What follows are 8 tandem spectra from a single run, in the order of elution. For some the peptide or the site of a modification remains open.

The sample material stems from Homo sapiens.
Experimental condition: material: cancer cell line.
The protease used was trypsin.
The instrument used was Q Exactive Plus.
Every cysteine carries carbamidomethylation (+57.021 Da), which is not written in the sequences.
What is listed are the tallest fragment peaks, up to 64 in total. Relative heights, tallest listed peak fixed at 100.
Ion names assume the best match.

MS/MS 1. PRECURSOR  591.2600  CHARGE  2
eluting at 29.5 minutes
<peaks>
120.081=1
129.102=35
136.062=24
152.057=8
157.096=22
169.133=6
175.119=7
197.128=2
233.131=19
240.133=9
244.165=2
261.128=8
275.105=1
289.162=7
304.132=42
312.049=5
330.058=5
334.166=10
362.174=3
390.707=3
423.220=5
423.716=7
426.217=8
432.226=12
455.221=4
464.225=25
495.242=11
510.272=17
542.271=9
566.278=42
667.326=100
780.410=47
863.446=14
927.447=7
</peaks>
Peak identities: y(1) 175.119 | y(2) 289.162 | y(3) 426.217 | b(2) 157.096 | b(3) 304.132 | y(4)-H3PO4 495.242 | y(5)-H3PO4 566.278 | y(6)-H3PO4 667.326 | y(6)-H3PO4++ 334.166 | y(7)-H3PO4 780.410 | y(7)-H3PO4++ 390.707 | y(8)-H3PO4 927.447 | y(8)-H3PO4++ 464.225 | b(3)-CH4SO 240.133 | b(9)-H3PO4++ 455.221 | a(2) 129.102 | precursor-H3PO4++ 542.271 | int(M(ox)I-CO) 233.131 | int(M(ox)I) 261.128 | int(M(ox)IT) 362.174
Proposed peptide: GVM(ox)ITAS(ph)HNR [almost certain, 98%]

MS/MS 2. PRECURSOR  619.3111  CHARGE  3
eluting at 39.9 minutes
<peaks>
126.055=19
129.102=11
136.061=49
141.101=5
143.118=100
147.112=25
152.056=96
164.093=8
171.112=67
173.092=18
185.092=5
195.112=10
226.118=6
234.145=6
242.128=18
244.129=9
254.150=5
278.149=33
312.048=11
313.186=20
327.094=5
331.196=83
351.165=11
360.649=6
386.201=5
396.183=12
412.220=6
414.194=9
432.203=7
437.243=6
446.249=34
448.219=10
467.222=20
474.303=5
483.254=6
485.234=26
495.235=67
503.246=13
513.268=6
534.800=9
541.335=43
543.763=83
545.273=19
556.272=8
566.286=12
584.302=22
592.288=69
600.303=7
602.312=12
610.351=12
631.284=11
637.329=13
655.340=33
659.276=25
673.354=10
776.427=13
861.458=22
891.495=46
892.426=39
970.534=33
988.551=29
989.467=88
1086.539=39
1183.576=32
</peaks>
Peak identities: y(1) 147.112 | y(2) 234.145 | y(3) 331.196 | y(5) 541.335 | y(8) 892.426 | y(9) 989.467 | y(9)++ 495.235 | y(10) 1086.539 | y(10)++ 543.763 | y(11) 1183.576 | y(11)++ 592.288 | b(2) 171.112 | b(7) 602.312 | b(8) 673.354 | y(1)-H2O 129.102 | y(3)-H2O 313.186 | y(6)-H3PO4 610.351 | y(9)-H3PO4 891.495 | y(9)-H3PO4++ 446.249 | y(10)-H3PO4 988.551 | b(5)-H2O 412.220 | b(6)-H2O 513.268 | b(7)-H2O 584.302 | b(8)-H2O 655.340 | a(2) 143.118 | int(AT) 173.092 | int(PS) 185.092 | int(PP) 195.112 | int(TAA-H2O) 226.118 | int(TAA) 244.129 | int(PPSS(ph)PL) 659.276
Proposed peptide: AVATSTAAPPPPSS(ph)PLPSK [highly likely, 95%]; else AVATSTAAPPPPS(ph)SPLPSK [less likely, 5%]

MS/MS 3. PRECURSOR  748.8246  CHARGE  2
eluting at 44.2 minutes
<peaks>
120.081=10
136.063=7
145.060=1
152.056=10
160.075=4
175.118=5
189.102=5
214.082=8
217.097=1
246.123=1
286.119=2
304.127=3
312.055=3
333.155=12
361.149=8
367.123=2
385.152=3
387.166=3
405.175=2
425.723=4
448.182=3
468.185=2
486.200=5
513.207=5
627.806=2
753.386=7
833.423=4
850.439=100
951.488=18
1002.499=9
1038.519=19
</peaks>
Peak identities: y(1) 175.118 | y(7) 753.386 | y(8) 850.439 | y(8)++ 425.723 | y(9) 951.488 | y(10) 1038.519 | b(2) 145.060 | b(3) 312.055 | y(12)-H3PO4++ 627.806 | b(3)-H3PO4 214.082 | b(4)-H3PO4 361.149 | b(5)-H3PO4 448.182 | imm(F) 120.081
Proposed peptide: SGS(ph)FSTPGSATYVR [almost certain, 98%]

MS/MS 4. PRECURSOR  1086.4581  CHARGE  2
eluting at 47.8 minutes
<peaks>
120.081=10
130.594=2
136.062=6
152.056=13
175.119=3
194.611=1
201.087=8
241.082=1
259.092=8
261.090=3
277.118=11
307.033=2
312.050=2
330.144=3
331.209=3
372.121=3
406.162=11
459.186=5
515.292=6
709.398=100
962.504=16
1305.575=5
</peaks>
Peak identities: y(1) 175.119 | y(3) 331.209 | y(5) 515.292 | y(7) 709.398 | y(13) 1305.575 | b(2) 201.087 | y(10)-H3PO4 962.504 | b(3)-H2O 330.144 | b(4)-H2O 459.186 | int(EE-H2O) 241.082 | int(EE) 259.092 | int(EM) 261.090 | int(FE) 277.118 | int(FEE) 406.162 | imm(F) 120.081
Proposed peptide: EAFEEMEGTSPSS(ph)PPPSGVR at M+1 [more likely than not, 70%]; else EAFEEMEGTSPS(ph)SPPPSGVR at M+1 [less likely, 10%]

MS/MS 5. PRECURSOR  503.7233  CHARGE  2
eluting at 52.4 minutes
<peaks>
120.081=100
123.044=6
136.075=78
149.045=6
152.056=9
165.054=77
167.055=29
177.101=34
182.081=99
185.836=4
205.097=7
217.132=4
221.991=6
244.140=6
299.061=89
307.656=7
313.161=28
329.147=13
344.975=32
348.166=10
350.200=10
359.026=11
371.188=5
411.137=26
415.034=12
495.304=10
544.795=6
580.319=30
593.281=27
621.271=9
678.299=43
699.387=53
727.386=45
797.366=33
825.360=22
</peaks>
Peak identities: y(1) 182.081 | y(2) 329.147 | b(2) 244.140 | b(3) 411.137 | b(5) 621.271 | b(6) 678.299 | b(7) 825.360 | b(3)-H3PO4 313.161 | b(6)-H3PO4 580.319 | b(7)-H3PO4 727.386 | a(5) 593.281 | a(7) 797.366 | int(GF-CO) 177.101 | int(GF) 205.097 | imm(F) 120.081 | imm(Y) 136.075
Proposed peptide: SRS(ph)PLGFY [almost certain, 98%]

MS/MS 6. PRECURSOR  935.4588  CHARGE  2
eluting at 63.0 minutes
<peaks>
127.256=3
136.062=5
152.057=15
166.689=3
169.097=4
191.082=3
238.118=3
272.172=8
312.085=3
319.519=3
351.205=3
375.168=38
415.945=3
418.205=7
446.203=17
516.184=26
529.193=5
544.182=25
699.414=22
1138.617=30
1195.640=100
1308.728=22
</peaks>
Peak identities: y(2) 272.172 | y(7) 699.414 | y(11) 1138.617 | y(12) 1195.640 | y(13) 1308.728 | b(5)-H2O 544.182 | int(PA) 169.097
Proposed peptide: EPS(ph)PALGPNLDGSGLLPR [highly likely, 90%]

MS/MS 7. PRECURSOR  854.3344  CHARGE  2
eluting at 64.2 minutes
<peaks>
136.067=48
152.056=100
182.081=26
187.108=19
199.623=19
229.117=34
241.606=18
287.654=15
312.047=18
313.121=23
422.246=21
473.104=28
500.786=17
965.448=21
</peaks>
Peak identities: y(1) 182.081 | y(2) 313.121 | b(2) 229.117
Proposed peptide: DLSSS(ph)PPGPYGQEMY [about even, 40%]; else DLSS(ph)SPPGPYGQEMY [less likely, 10%]; else DLSSSPPGPY(ph)GQEMY [less likely, 5%]; else DLS(ph)SSPPGPYGQEMY [less likely, 5%]

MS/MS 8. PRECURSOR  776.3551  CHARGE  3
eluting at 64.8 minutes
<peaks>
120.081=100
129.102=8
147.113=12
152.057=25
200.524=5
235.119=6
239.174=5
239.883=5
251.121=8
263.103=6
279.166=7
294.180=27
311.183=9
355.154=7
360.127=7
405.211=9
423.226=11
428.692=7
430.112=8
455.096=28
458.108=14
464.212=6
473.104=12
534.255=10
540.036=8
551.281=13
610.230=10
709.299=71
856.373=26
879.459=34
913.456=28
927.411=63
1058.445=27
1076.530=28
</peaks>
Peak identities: y(1) 147.113 | y(2) 294.180 | y(3) 423.226 | y(4) 551.281 | y(7) 879.459 | b(5) 610.230 | b(6) 709.299 | b(6)++ 355.154 | b(7) 856.373 | b(7)++ 428.692 | b(8) 927.411 | b(8)++ 464.212 | b(9) 1058.445 | y(1)-H2O 129.102 | y(3)-H2O 405.211 | y(4)-NH3 534.255 | b(3)-H3PO4 311.183 | int(FD) 263.103 | imm(F) 120.081
Proposed peptide: RAT(ph)SNVFAMFDQSQIQEFK [about even, 55%]; else RATS(ph)NVFAMFDQSQIQEFK [about even, 40%]